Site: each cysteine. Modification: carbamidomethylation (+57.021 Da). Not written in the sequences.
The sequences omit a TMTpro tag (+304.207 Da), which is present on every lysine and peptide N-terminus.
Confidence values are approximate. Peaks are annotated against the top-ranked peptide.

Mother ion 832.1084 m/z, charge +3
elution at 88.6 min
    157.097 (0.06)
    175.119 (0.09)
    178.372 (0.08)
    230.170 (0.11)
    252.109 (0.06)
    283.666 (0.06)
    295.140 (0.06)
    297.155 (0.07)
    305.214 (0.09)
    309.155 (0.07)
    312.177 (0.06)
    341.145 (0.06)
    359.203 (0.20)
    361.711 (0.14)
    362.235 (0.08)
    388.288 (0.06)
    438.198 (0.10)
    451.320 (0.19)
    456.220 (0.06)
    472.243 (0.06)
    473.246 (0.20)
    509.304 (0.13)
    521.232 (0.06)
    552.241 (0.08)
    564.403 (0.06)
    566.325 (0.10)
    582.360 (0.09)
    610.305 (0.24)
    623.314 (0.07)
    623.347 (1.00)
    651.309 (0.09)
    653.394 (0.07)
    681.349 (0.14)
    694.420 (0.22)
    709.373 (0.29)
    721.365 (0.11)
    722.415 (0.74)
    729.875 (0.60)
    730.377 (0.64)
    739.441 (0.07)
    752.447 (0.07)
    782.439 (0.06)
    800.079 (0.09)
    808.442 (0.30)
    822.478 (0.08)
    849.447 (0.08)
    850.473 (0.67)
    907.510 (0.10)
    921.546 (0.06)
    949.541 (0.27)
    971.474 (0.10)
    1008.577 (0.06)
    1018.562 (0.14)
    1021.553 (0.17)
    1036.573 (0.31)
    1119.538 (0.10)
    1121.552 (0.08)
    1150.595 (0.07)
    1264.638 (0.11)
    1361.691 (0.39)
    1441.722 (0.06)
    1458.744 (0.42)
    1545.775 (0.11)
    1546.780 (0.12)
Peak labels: 623.347 is b4; 722.415 is b5; 850.473 is b6; 730.377 is y13^2+ isotope; 729.875 is y13^2+; 1458.744 is y13; 1361.691 is y12; 1036.573 is b8; 808.442 is y7; 709.373 is y6; 949.541 is b7; 610.305 is y5; 694.420 is a5; 473.246 is y4; 359.203 is y3; 1021.553 is y9; 1018.562 is b8-18; 681.349 is y12^2+; 509.304 is b2; 1546.780 is y14 isotope; 1264.638 is y11; 1545.775 is y14; 721.365 is y13-17^2+; 566.325 is b3; 907.510 is y8; 438.198 is internal PPNE; 651.309 is internal PPNENV; 305.214 is cleaved tag; 175.119 is y1; 822.478 is a6; 552.241 is internal PPNEN; 362.235 is b1; 1150.595 is y10; 309.155 is internal PPN; 456.220 is y4-17; 157.097 is internal GV; 921.546 is a7; 1441.722 is y13-17; 1008.577 is a8; 341.145 is internal PNE; 252.109 is internal HN
Proposed peptide: GFGGVQVSPPNENVVVHNPSR, 0.99
Modifications: only the fixed ones
Chemical formula: C103[13C]7H173N31[15N]2O33
Theoretical neutral mass: 2493.3049 Da
Precursor error: -0.6 ppm
Intensity explained: 82%
Bond coverage: 19 of 20
Residues the ladder does not order: P19-S20

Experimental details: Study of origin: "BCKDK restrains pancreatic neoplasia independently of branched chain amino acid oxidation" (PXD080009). Sample origin: Mus musculus. The sample: material: pancreas tissue; extract: phosphopeptide enrichment (Fe-NTA). Enzymatic digestion was performed using trypsin. Fragmentation was carried out by HCD, with Orbitrap Fusion Lumos as the instrument.